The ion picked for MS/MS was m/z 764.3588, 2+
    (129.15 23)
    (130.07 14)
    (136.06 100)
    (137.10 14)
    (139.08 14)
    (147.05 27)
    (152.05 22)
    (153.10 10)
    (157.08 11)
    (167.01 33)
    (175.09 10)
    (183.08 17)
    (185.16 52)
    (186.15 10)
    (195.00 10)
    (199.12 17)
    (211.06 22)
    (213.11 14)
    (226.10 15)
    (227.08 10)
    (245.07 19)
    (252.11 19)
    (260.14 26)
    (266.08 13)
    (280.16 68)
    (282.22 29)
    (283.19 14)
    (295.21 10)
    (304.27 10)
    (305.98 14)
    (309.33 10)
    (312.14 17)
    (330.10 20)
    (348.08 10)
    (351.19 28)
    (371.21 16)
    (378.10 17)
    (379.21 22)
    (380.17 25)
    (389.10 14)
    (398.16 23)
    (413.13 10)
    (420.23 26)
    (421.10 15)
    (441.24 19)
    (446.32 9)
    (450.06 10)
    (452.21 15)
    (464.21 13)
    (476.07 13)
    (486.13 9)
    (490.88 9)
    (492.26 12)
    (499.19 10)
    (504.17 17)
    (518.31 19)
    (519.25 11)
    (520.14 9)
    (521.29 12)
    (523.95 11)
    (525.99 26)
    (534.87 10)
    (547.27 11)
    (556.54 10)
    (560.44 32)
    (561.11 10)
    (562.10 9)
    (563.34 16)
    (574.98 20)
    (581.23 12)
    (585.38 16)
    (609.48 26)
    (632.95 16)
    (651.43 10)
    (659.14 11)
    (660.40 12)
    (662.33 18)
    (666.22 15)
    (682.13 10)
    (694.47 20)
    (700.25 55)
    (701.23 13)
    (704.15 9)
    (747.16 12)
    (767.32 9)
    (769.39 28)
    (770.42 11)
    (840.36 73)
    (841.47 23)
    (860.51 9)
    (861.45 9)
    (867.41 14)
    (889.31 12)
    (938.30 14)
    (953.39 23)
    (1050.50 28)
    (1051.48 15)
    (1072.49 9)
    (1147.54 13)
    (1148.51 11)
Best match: LVS(ph)PLAS(ph)PVDEIK
ID confidence: confident
Modified residues: phosphorylation on S3 and phosphorylation on S7; Chemical formula: C62H108N14O26P2; Calculated monoisotopic mass: 1526.7034 Da; Precursor error: -0.3 ppm
Peak labels: {"147.05": "y1", "185.16": "a2", "213.11": "b2", "260.14": "y2", "282.22": "b3-H3PO4", "379.21": "b4-H3PO4", "380.17": "b3", "389.10": "y3", "492.26": "b5-H3PO4", "504.17": "y4", "563.34": "b6-H3PO4", "700.25": "y6", "701.23": "y6 iso1", "769.39": "y7-H3PO4", "770.42": "y7-H3PO4 iso1", "840.36": "y8-H3PO4", "841.47": "y8-H3PO4 iso1", "867.41": "y7", "938.30": "y8", "953.39": "y9-H3PO4", "1050.50": "y10-H3PO4"}

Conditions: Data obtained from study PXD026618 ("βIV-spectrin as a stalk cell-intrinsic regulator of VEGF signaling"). The sample was obtained from Mus musculus. Sample conditions: material: endothelial cells; extract: phosphopeptide enrichment, TiO2. Mass spectrometer used: Orbitrap Fusion Lumos. Low-resolution MS/MS; allow 0.5 m/z on fragment masses.